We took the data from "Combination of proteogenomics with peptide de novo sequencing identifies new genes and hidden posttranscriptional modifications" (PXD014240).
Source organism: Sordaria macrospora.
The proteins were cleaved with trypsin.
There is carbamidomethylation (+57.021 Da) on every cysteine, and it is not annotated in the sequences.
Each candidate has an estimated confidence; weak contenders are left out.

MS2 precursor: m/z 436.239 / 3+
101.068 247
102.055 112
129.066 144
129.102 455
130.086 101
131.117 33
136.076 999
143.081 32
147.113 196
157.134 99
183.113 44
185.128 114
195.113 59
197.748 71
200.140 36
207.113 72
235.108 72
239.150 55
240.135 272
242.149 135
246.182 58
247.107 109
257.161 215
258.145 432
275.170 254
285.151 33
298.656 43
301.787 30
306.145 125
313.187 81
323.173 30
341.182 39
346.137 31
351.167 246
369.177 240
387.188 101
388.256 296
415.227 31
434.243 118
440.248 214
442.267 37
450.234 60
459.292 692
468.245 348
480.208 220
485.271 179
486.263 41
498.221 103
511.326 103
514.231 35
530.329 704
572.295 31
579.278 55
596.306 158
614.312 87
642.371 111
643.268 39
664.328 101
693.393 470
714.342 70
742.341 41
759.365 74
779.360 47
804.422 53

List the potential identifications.
EKEVQYAALQK
Confidence: firm
Alternative assignments: none close

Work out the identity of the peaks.
102.055 is a1 | 129.102 is y1-H2O | 130.086 is y1-NH3 | 136.076 is immonium Y | 143.081 is int AA | 147.113 is y1 | 157.134 is int AL-CO | 185.128 is int AL | 207.113 is int YA-CO | 235.108 is int YA | 240.135 is b2-H2O | 242.149 is int LQ | 257.161 is y2-H2O | 258.145 is b2 | 275.170 is y2 | 298.656 is b5-H2O++ | 306.145 is int YAA | 313.187 is int ALQ | 369.177 is b3-H2O | 387.188 is b3 | 388.256 is y3 | 442.267 is y4-NH3 | 459.292 is y4 | 468.245 is b4-H2O | 485.271 is int KEVQ | 530.329 is y5 | 596.306 is b5-H2O | 614.312 is b5 | 693.393 is y6 | 759.365 is b6-H2O | 804.422 is y7-NH3

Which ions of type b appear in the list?
b2, b3 and b5.

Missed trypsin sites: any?
1 found, after K2.

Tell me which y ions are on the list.
y1, y2, y3, y4, y5 and y6.